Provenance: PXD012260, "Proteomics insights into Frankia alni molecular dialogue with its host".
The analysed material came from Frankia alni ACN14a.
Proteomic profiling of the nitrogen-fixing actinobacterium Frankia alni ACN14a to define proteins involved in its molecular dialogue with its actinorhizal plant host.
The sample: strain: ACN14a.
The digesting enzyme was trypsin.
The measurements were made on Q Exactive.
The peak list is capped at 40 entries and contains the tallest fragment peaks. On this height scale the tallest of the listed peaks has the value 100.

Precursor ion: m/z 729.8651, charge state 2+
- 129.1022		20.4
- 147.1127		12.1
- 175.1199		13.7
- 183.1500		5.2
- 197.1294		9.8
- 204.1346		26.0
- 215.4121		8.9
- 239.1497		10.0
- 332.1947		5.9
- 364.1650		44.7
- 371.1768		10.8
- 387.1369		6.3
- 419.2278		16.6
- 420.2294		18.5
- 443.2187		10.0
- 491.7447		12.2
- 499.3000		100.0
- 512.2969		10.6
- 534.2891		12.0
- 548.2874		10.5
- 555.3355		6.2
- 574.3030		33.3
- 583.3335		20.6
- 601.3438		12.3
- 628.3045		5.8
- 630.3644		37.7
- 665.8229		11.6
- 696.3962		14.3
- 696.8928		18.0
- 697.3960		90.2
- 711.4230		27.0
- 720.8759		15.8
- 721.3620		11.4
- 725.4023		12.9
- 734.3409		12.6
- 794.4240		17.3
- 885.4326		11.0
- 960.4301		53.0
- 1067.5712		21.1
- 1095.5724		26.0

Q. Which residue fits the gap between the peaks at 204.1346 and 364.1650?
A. They sit 160.0304 apart, and that matches cysteine (C) with carbamidomethylation (residue mass 160.0306).

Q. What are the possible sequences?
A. VRKDPEC(cam)PLC(cam)GK - 99%

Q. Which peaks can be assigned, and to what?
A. y1-H2O = 129.1022, y1 = 147.1127, y2 = 204.1346, b2-NH3 = 239.1497, y3 = 364.1650, int C(cam)PL = 371.1768, int PEC(cam) = 387.1369, b7++ = 443.2187, b8++ = 491.7447, b4 = 499.3000, b9++ = 548.2874, y5 = 574.3030, b10++ = 628.3045, parent-H2O++ = 720.8759, parent-NH3++ = 721.3620, b6 = 725.4023, y6 = 734.3409, b7 = 885.4326, y8 = 960.4301, a9 = 1067.5712, b9 = 1095.5724

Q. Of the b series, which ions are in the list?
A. b4, b6, b7, b8, b9 and b10.

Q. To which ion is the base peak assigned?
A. m/z 499.3000 is labelled b4, which refers to the first 4 residues (VRKD), charge 1+.

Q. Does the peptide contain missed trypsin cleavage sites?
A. Missed cleavages: 2; C-terminal to R2 and K3.

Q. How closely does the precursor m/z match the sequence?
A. m/z (calc) = 729.8632; error = +2.6 ppm.